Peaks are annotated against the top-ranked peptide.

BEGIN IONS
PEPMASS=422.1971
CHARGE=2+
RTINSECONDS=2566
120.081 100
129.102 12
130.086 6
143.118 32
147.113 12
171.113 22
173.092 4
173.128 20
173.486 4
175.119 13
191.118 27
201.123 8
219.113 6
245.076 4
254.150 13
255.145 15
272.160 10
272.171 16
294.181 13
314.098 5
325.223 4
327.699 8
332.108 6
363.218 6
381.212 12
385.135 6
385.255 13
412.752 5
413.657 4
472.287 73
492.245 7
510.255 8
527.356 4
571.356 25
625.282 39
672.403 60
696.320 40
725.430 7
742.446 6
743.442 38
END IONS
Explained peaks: {"147.113": "y1", "294.181": "y2", "381.212": "y3", "510.255": "y4", "625.282": "y5", "696.320": "y6", "219.113": "b2", "129.102": "y1-H2O", "130.086": "y1-NH3", "492.245": "y4-H2O", "191.118": "a2", "314.098": "internal-DES-H2O", "332.108": "internal-DES", "120.081": "F immonium"}
Potential peptides: {"FADESFK": 0.99}
PTMs: none
Monoisotopic mass: 842.3810 Da
Intensity explained: 41%
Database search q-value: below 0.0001
Measured neutral mass: 842.380 Da

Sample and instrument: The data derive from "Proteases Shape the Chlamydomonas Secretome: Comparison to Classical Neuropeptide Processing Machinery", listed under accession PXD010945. The sample under study is from Chlamydomonas reinhardtii. Conditions of this sample: material: soluble secretome of mating gametes; extract: SDS-PAGE gel slice, tryptic digest. The digestion used trypsin. Recorded on Orbitrap Fusion.